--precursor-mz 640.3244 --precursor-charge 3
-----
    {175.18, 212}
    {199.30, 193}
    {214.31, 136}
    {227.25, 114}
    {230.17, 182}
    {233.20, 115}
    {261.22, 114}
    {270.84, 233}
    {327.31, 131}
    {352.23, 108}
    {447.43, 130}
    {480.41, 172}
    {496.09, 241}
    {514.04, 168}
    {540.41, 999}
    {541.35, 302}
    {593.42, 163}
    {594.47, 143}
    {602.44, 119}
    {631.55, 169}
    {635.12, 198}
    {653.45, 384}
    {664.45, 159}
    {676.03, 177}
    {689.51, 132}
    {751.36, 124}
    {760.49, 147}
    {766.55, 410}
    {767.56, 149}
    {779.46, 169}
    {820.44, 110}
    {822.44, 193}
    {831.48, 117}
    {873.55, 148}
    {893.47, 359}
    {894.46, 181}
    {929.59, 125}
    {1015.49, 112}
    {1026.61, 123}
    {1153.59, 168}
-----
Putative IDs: {"DVHQLANDPYLLPHMR": "almost certain"}
Monoisotopic mass: 1917.9520 Da | Precursor error: -0.3 ppm | Share of listed intensity explained: 66% | Bonds covered: 11 of 15 | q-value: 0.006 | Protein's organism: Homo sapiens | Specificity: one end was not made by the enzyme
Peak annotations: {"175.18": "y1+", "540.41": "y4+", "270.84": "y4++", "653.45": "y5+", "327.31": "y5++", "766.55": "y6+", "929.59": "y7+", "1026.61": "y8+", "514.04": "y8++", "602.44": "y15+++", "352.23": "b3+", "480.41": "b4+", "593.42": "b5+", "664.45": "b6+", "893.47": "b8+", "447.43": "b8++", "496.09": "b9++", "1153.59": "b10+", "760.49": "b7-H2O+", "541.35": "y4+ isotope", "767.56": "y6+ isotope", "894.46": "b8+ isotope"}

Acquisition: Sampled organism(s): Homo sapiens. Conditions of this sample: strain: HEK293T; material: cells; treatment: tandem affinity purification with SFB-TLK1 bait; extract: streptavidin and S-protein affinity purified complexes. Proteolytic enzyme: trypsin. MS/MS acquired on Orbitrap Fusion Lumos. Fragment tolerance: 0.5 m/z.